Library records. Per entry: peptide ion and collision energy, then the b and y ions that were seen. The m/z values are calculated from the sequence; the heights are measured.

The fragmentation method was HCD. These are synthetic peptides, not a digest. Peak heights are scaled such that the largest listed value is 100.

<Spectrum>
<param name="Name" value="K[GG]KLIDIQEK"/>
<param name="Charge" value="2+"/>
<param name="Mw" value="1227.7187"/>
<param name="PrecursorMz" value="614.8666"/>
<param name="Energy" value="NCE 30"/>
<mz>858.493 712.435 517.298 371.240 373.208 745.409 147.113 276.155 825.519 632.325 484.324 953.578 1082.620 597.408 404.214 477.293 541.814 413.263</mz>
<ab>100 53 48 47 43 37 36 36 35 31 25 25 21 18 14 6 6 5</ab>
<annotation>"y7" "b5" "y4" "b2" "y6(2+)" "y6" "y1" "y2" "b6" "y5" "b3" "b7" "b8" "b4" "y3" "b7(2+)" "b8(2+)" "b6(2+)"</annotation>
</Spectrum>

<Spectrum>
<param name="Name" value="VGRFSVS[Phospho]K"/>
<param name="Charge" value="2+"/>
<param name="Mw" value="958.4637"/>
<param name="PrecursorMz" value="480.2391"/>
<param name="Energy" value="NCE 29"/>
<mz>646.367 547.299 313.198 147.113 460.267 157.097</mz>
<ab>100 52 22 17 12 6</ab>
<annotation>"b6" "b5" "b3" "y1" "b4" "b2"</annotation>
</Spectrum>

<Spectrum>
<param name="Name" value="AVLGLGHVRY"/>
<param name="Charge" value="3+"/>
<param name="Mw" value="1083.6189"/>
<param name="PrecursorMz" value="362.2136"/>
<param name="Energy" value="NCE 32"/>
<mz>631.331 801.437 171.113 316.169 437.251 287.658 401.222 574.310 744.415 372.711 338.182 457.764 914.521</mz>
<ab>100 63 38 36 35 34 27 24 19 16 15 9 2</ab>
<annotation>"y5" "y7" "b2" "y5(2+)" "y3" "y4(2+)" "y7(2+)" "y4" "y6" "y6(2+)" "y2" "y8(2+)" "y8"</annotation>
</Spectrum>

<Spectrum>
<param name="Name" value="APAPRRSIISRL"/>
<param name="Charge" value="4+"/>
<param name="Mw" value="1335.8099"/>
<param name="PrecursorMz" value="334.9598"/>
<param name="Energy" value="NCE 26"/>
<mz>422.598 390.247 366.568 169.097 375.235</mz>
<ab>100 14 3 1 1</ab>
<annotation>"y11(3+)" "y10(3+)" "y9(3+)" "b2" "y3"</annotation>
</Spectrum>

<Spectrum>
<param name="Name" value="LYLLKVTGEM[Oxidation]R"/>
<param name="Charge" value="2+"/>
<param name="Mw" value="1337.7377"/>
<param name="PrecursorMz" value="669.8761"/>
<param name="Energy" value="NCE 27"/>
<mz>390.239 708.334 277.155 836.429 531.802 609.266 949.514 175.119 730.486 508.218 613.334 418.718 1062.598 503.323 322.154 475.260 831.534 1017.598</mz>
<ab>100 87 77 67 53 51 36 27 25 23 21 18 17 16 14 14 9 4</ab>
<annotation>"b3" "y6" "b2" "y7" "y9(2+)" "y5" "y8" "y1" "b6" "y4" "y10(2+)" "y7(2+)" "y9" "b4" "y2" "y8(2+)" "b7" "b9"</annotation>
</Spectrum>

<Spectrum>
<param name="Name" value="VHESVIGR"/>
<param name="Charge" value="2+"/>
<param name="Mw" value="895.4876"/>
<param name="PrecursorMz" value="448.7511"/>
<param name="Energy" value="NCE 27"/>
<mz>399.217 660.367 237.135 531.325 366.177 345.224 444.293 175.119 232.140 453.209 797.426</mz>
<ab>100 71 46 25 12 3 3 2 2 2 2</ab>
<annotation>"y7(2+)" "y6" "b2" "y5" "b3" "y3" "y4" "y1" "y2" "b4" "y7"</annotation>
</Spectrum>

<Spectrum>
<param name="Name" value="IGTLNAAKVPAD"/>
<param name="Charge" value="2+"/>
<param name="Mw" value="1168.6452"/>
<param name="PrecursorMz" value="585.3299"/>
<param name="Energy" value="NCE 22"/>
<mz>302.135 868.525 600.335 785.415 518.811 671.372 272.160 529.298 385.245 401.203 483.293 499.287 500.277 570.325 769.457 898.499</mz>
<ab>100 72 32 32 20 16 12 12 8 8 8 8 8 8 8 4</ab>
<annotation>"y3" "b9" "y6" "y8" "b11(2+)" "y7" "b3" "y5" "b4" "y4" "b10(2+)" "b5" "y10(2+)" "b6" "b8" "y9"</annotation>
</Spectrum>

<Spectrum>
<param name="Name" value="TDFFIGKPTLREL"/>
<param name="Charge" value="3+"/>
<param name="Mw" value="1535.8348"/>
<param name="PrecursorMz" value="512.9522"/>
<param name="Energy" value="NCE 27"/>
<mz>660.887 587.353 728.430 718.401 217.082 513.819 913.547 364.150 364.719 457.277 511.219 1026.631 428.766 631.377 856.525</mz>
<ab>100 48 46 40 36 34 13 10 10 10 4 3 2 2 2</ab>
<annotation>"y11(2+)" "y10(2+)" "y6" "y12(2+)" "b2" "y9(2+)" "y8" "b3" "y6(2+)" "y8(2+)" "b4" "y9" "y7(2+)" "y5" "y7"</annotation>
</Spectrum>

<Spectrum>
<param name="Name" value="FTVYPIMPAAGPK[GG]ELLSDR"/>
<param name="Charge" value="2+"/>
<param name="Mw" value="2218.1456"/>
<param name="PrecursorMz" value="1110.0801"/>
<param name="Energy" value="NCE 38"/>
<mz>1367.728 1708.905 1128.601 249.123 175.119 1498.768 1199.638 1071.579 603.346 1270.675 490.262 377.178 684.367 732.389 1611.852 348.192 564.804 600.323 974.527 290.146 608.308</mz>
<ab>100 32 23 21 19 18 13 12 11 10 8 7 7 6 6 4 3 3 3 2 2</ab>
<annotation>"y12" "y15" "y9" "b2" "y1" "y13" "y10" "y8" "y5" "y11" "y4" "y3" "y12(2+)" "y6" "y14" "b3" "y9(2+)" "y10(2+)" "y7" "y2" "b5"</annotation>
</Spectrum>